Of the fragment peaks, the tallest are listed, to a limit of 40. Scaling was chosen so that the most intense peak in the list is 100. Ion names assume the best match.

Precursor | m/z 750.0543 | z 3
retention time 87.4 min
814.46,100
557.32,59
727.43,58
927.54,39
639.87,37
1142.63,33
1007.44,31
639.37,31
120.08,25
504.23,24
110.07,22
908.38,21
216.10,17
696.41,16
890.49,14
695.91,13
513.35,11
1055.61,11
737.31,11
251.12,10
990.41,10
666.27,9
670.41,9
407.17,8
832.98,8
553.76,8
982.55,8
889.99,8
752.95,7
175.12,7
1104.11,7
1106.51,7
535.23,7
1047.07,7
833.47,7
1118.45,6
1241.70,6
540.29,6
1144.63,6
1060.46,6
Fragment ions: 120.08 [imm(F)] | 175.12 [y1] | 216.10 [int(SQ)] | 251.12 [a2] | 407.17 [b3] | 535.23 [b4] | 540.29 [y4-NH3] | 557.32 [y4] | 666.27 [b5] | 670.41 [y5] | 727.43 [y6] | 737.31 [b6] | 814.46 [y7] | 908.38 [b8] | 927.54 [y8] | 990.41 [b9-NH3] | 1007.44 [b9] | 1055.61 [y9] | 1106.51 [b10] | 1142.63 [y10] | 1241.70 [y11]
Suggested sequence: FMQQMAGNVVSQLSGLPVWR
Est. probability: 99%
Could also be: none close
Modified residues: none | Molecular formula: C100H158N28O27S2 | Calculated monoisotopic mass: 2247.1293 Da | Explained intensity: 66% | Cleavages seen: 14 of 19 | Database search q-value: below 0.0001 | Source protein: Protein tweety homolog 2 (Ttyh2, Q3TH73) | Location: 173-192 | Precursor neutral mass: 2247.141 Da | Order not shown by the fragments: F1-Q3, G7-N8, P17-W19

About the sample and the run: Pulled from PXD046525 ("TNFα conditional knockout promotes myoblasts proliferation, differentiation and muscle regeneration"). The biological material was derived from Mus musculus. Sample conditions: material: primary myoblasts; genotype: floxed control (Tnf flox); time: 2 days differentiation; extract: cytoplasmic protein fraction. For digestion, trypsin was used. Fragmentation was carried out by HCD, with Orbitrap Exploris 480 as the instrument.